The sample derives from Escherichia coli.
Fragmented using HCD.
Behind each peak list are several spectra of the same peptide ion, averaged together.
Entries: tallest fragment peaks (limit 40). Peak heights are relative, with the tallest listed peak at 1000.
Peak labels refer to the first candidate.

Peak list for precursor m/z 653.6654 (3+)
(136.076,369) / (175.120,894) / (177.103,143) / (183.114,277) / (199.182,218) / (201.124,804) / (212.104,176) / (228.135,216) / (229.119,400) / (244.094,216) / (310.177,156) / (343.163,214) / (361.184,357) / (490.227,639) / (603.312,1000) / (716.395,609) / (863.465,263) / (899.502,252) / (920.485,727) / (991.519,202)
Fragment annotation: [(175.12, "y1 +R"), (361.18, "y3 +AD"), (490.23, "y4 +E"), (603.31, "y5 +I"), (716.40, "y6 +L"), (863.47, "y7 +F"), (920.49, "y8 +G"), (991.52, "y9 +A"), (229.12, "b2 +EV"), (310.18, "b3-H2O"), (201.12, "a2"), (228.14, "int. VQ"), (244.09, "int. QD"), (343.16, "int. VQD")]
Peptide call: EVVQDPAAGTAGFLIEADR 99%
Molecular formula: C85H135N23O30; Explained intensity: 82%; Protein's organism: Escherichia coli; Residues the ladder does not order: E1-V2, V3-T10, A17-D18